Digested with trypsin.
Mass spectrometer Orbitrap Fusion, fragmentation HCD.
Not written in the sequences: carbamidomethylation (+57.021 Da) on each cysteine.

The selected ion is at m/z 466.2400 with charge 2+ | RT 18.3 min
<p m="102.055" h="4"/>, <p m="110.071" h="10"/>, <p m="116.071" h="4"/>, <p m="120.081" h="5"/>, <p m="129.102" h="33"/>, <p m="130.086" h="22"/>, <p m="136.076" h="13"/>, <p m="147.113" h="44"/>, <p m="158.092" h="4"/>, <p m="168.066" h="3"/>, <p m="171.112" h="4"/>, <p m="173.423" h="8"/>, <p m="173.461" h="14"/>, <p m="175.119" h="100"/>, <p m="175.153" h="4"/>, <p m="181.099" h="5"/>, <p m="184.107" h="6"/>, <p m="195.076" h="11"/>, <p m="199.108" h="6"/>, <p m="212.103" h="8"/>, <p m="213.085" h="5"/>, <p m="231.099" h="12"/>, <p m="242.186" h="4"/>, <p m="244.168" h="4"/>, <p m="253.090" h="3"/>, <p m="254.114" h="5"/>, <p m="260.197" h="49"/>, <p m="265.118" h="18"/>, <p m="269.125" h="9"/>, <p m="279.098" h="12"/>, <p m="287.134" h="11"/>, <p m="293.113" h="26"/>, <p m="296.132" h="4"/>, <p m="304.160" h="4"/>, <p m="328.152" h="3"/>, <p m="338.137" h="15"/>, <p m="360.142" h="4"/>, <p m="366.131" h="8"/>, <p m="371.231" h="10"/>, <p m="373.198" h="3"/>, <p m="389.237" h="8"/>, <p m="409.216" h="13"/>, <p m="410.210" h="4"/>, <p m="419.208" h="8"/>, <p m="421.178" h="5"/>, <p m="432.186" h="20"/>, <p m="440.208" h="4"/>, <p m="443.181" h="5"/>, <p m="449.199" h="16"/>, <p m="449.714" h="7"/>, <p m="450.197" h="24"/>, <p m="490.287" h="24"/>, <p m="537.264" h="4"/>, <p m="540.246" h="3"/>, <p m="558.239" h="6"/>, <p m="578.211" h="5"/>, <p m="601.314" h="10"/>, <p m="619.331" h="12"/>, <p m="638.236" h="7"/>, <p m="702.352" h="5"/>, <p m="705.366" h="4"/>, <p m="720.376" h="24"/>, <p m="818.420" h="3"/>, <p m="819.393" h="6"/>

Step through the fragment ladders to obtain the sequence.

Taking the precursor at m/z 466.2400 with its charge of 2+, we get a neutral mass of 930.465 Da.

The y ladder begins at 19.018 (water plus a proton) and is read from the C-terminus:
y1 147.113: +128.095 = K
y2 260.197: +113.084 = L/I
y3 389.237: +129.040 = E
y4 490.287: +101.050 = T
y5 619.331: +129.044 = E
y6 720.376: +101.045 = T
Delta (MH+ - last y): 211.10 = tentatively N + P, order unknown

Reading, N- to C-terminus: [211.10 Da]TETELK (unresolved stretches are given as masses). Read L as L or I.

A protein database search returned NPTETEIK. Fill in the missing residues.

NP weighs 211.096, for the gap of 211.10.
The peptide's calculated mass is 930.466 Da.

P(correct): 99%
Assignments:
102.055	Imm-E
129.102	y1-H2O
130.086	y1-NH3
147.113	y1
184.107	a2
195.076	b2-NH3
212.103	b2
242.186	y2-H2O
260.197	y2
328.152	int PTE
360.142	int ETE
371.231	y3-H2O
389.237	y3
409.216	y7^2
490.287	y4
558.239	int PTETE
601.314	y5-H2O
619.331	y5
720.376	y6